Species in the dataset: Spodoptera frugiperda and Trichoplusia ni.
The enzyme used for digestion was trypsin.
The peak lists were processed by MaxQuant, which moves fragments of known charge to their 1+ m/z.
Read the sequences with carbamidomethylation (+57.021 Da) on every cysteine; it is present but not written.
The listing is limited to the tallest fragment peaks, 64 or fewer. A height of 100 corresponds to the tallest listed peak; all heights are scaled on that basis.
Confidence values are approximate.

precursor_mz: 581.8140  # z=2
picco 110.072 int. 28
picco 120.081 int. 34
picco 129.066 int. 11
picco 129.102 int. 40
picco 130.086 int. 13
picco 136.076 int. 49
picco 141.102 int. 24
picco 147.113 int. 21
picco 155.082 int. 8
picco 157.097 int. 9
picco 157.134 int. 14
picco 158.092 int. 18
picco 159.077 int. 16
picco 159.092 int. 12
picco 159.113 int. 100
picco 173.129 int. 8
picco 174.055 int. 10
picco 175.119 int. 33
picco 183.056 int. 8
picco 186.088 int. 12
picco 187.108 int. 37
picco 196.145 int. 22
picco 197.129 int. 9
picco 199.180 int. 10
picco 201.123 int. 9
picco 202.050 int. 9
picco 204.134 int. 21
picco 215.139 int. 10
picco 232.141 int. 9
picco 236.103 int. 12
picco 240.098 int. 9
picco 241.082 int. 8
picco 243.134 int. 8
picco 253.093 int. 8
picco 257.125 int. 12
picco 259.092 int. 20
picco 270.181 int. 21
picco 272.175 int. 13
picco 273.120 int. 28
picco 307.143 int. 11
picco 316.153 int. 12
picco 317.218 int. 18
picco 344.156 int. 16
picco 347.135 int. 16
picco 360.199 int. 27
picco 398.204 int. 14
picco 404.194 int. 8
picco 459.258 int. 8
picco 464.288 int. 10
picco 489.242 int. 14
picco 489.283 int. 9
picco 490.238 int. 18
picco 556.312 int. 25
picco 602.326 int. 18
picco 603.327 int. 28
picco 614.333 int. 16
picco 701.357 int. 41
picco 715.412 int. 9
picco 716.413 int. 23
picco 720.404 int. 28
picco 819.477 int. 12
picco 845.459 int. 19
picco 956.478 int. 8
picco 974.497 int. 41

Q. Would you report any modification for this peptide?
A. None.

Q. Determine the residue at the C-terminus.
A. The residue is lysine (K).

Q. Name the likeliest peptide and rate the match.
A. TGNAVANAFLGK [confident, 99%]

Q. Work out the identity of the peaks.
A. y1 +K = 147.113; y2 +G = 204.134; y3 +L = 317.218; y4 +F = 464.288; y7 +ANA = 720.404; y8 +V = 819.477; b2 +TG = 159.077; b3 +N = 273.120; b4 +A = 344.156; y1-H2O = 129.102; y1-NH3 = 130.086; y2-NH3 = 187.108; ANA internal = 257.125; ANAF internal = 404.194; imm F = 120.081

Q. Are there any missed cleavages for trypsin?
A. Missed cleavages: none.

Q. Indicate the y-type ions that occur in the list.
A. y1, y2, y3, y4, y7 and y8.